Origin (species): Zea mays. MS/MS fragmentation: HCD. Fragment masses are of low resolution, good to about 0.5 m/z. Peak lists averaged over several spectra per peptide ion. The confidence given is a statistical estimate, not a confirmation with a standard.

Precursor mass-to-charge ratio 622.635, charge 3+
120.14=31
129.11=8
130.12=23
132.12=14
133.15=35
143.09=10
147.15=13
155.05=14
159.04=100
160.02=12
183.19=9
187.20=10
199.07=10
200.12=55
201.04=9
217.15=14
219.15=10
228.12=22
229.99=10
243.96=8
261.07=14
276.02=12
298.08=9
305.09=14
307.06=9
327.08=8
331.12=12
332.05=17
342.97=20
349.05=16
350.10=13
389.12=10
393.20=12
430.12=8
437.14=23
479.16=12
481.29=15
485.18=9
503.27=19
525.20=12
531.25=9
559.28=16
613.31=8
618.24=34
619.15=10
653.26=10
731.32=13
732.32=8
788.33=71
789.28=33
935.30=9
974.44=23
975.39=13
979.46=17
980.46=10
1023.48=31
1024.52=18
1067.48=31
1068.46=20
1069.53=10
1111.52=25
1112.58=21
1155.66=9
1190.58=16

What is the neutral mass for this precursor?
1864.883 Da [(m/z − 1.00728) × 3].

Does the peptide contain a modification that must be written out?
No, none.

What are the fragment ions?
159.04 (imm W), 788.33 (y7), 200.12 (a2), 618.24 (y5), 789.28 (y7 M+1), 120.14 (imm F), 974.44 (y8), 228.12 (b2), 342.97 (b3), 503.27 (y4), 1190.58 (y10), 559.28 (b10-H2O^2 or b5-H2O), 147.15 (y1), 975.39 (y8 M+1), 731.32 (y6), 276.02 (y2), 619.15 (y5 M+1), 389.12 (y3), 485.18 (y4-H2O), 430.12 (b4)

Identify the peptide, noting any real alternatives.
NIDSFVSEWGIDNLEK - 0.99

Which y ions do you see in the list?
y1, y2, y3, y4, y5, y6, y7, y8 and y10.

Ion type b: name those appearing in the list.
b2, b3 and b4.

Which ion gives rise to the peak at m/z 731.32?
The peak at m/z 731.32 is y6: the last 6 residues (IDNLEK), charge 1+.